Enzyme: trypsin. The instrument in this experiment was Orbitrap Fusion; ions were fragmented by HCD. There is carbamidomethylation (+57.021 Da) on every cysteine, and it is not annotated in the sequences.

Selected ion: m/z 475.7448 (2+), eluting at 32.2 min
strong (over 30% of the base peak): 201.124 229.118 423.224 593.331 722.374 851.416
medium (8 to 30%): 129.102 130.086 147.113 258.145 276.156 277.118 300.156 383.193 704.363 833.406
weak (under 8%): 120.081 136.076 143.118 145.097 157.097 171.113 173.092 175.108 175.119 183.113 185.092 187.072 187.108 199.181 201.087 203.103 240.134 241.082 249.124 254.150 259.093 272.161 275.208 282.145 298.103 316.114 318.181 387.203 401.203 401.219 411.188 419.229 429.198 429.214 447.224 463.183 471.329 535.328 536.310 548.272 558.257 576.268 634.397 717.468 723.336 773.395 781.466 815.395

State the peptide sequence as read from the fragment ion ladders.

Since the precursor at m/z 475.7448 has charge 2+, its neutral mass is 949.475 Da.

We read the y series from the C-terminus, starting from water plus a proton (19.018):
y1 147.113: +128.095 = K
y2 276.156: +129.043 = E
y3 423.224: +147.068 = F
y4 536.310: +113.086 = L/I
y5 593.331: +57.021 = G
y6 722.374: +129.043 = E
y7 851.416: +129.042 = E
MH+ minus the last y ion: 99.07 = V

The sequence assigned to this spectrum is VEEGIFEK, and its computed mass is 949.476 Da. The steps do not tell L from I, so the letters chosen there are not shown by the ladders.

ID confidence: secure
Fragment matches: 147.113 is y1; 276.156 is y2; 423.224 is y3; 536.310 is y4; 593.331 is y5; 722.374 is y6; 851.416 is y7; 229.118 is b2; 129.102 is y1-H2O; 130.086 is y1-NH3; 258.145 is y2-H2O; 704.363 is y6-H2O; 833.406 is y7-H2O; 201.124 is a2; 143.118 is internal GI-CO; 171.113 is internal GI; 187.072 is internal EG; 241.082 is internal EE-H2O; 249.124 is internal FE-CO; 259.093 is internal EE; 277.118 is internal FE; 282.145 is internal EGI-H2O; 298.103 is internal EEG-H2O; 300.156 is internal EGI; 316.114 is internal EEG; 318.181 is internal GIF; 429.198 is internal EEGI; 447.224 is internal EGIF; 120.081 is imm. F